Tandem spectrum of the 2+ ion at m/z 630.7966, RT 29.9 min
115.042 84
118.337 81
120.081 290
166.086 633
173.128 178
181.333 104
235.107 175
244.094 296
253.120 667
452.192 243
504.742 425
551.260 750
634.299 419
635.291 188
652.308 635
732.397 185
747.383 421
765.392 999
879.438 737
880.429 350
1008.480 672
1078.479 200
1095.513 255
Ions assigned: 166.09 [y(1)], 253.12 [y(2)], 452.19 [b(4)], 551.26 [b(5)], 652.31 [b(6)], 765.39 [b(7)], 879.44 [b(8)], 1008.48 [b(9)], 504.74 [b(9)(2+)], 1095.51 [b(10)], 235.11 [y(2)-H2O], 634.30 [b(6)-H2O], 747.38 [b(7)-H2O], 1078.48 [b(10)-NH3], 244.09 [internal NE], 120.08 [imm. F]
Sequence: HGQEVTLNESF
ID confidence: secure, 99%
Molecular formula: C54H81N15O20
Monoisotopic mass: 1259.5782 Da
Matched intensity: 87%
Protein match: AAA ATPase forming ring-shaped complexes (mpa, A0A0D8FXC0)
Position in protein: 129-139
Taxon: Ferrimicrobium acidiphilum

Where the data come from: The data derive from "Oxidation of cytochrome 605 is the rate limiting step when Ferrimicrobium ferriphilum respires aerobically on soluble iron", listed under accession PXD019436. The material is from Ferrimicrobium acidiphilum DSM 19497. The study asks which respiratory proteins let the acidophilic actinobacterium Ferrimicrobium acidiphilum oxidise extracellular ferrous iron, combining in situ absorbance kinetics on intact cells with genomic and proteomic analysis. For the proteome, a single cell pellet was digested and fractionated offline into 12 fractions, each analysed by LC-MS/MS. Sample details: strain: DSM 19497; material: cells. Protein cleavage by trypsin. Fragmentation was carried out by HCD, with Orbitrap Fusion as the instrument.